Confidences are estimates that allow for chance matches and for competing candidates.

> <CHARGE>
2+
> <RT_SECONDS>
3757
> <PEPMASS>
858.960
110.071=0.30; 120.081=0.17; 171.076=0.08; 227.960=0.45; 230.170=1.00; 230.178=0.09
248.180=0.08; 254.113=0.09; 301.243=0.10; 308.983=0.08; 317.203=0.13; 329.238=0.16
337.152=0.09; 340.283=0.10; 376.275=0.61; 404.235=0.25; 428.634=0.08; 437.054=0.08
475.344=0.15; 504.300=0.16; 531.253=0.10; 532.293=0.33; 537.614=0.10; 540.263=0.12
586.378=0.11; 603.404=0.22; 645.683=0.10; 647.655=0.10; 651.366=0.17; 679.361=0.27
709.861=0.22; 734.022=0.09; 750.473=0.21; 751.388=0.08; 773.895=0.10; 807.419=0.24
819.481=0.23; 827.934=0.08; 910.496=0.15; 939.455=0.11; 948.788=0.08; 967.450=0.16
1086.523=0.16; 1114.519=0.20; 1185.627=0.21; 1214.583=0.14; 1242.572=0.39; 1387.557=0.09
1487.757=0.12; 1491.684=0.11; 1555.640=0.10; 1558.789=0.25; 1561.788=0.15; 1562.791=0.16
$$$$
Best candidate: [TMT6plex]-SSQFQC[Carbamidomethyl]FQVK[TMT6plex]
Match confidence: 99%
PTMs: a TMT 6/10/11-plex tag on the N-terminus, carbamidomethylation on C6 and a TMT 6/10/11-plex tag on K10; Chemical formula: C71[13C]8H123N17[15N]2O21S; Share of listed intensity explained: 57%; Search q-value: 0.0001; Source protein: Enhancer of mRNA-decapping protein 4 homolog (Ge-1, Q9VKK1); Protein positions: 276-285; Protein's organism: Drosophila melanogaster
Peak assignments: 120.081 [imm(F)], 230.170 [tag ion], 317.203 [b1], 376.275 [y1], 404.235 [b2], 475.344 [y2], 504.300 [a3], 532.293 [b3], 586.378 [y3-NH3], 603.404 [y3], 651.366 [a4], 679.361 [b4], 750.473 [y4], 807.419 [b5], 910.496 [y5], 939.455 [a6], 967.450 [b6], 1086.523 [a7], 1114.519 [b7], 1185.627 [y7], 1214.583 [a8], 1242.572 [b8]

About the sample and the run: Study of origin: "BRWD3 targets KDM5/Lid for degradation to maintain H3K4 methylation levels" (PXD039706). The material is from Drosophila melanogaster. Experimental condition: material: embryos; time: 18-24 h after egg laying; extract: anti-HA immunoprecipitation; mixed conditions: BRWD3-HA IP and Oregon-R control IP, 3 replicates each. Enzymatic digestion was performed using trypsin. The instrument in this experiment was Orbitrap Fusion; ions were fragmented by HCD.